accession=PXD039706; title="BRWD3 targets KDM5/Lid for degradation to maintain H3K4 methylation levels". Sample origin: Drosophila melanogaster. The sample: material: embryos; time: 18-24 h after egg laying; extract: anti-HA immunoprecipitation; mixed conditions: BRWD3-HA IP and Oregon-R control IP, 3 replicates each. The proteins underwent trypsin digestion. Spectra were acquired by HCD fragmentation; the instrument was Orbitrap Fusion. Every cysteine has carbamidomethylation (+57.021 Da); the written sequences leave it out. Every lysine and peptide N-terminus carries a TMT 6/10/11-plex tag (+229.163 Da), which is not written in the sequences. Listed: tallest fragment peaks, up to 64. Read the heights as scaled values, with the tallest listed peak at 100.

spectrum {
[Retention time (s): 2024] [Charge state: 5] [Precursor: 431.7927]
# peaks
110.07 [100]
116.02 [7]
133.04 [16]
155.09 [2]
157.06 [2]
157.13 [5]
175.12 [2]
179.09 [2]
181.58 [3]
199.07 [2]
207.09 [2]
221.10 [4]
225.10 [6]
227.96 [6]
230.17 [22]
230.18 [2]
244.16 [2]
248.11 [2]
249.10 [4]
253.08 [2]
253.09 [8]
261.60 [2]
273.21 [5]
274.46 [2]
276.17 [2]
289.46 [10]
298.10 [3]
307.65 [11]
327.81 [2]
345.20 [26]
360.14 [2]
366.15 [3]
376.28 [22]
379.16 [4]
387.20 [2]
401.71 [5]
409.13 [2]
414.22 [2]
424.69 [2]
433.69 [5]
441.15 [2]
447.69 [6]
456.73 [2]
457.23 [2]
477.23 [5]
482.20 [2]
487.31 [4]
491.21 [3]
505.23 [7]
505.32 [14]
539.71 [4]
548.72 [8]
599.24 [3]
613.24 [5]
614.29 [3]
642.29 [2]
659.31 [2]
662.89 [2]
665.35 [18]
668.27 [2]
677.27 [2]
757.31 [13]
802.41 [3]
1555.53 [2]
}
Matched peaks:
376.28 y(1)
505.32 y(2)
665.35 y(3)
802.41 y(4)
401.71 y(4)++
345.20 b(1)
505.23 b(2)
642.29 b(3)
757.31 b(4)
379.16 b(4)++
447.69 b(5)++
491.21 b(6)++
327.81 b(6)+++
548.72 b(7)++
366.15 b(7)+++
613.24 b(8)++
677.27 b(9)++
487.31 y(2)-H2O
244.16 y(2)-H2O++
456.73 y(5)-H2O++
457.23 y(5)-NH3++
482.20 b(6)-H2O++
539.71 b(7)-H2O++
668.27 b(9)-H2O++
477.23 a(2)
614.29 a(3)
207.09 int HS-H2O
225.10 int HS
253.09 int HD
298.10 int CH
110.07 imm. H
133.04 imm. C(cam)
230.17 whole tag
Sequence: DCHDHSDEQHCEK 99%
Calculated mass: 2153.9260 Da; Explained intensity: 76%; Precursor neutral mass: 2153.927 Da; Order not fixed by the main ion series: none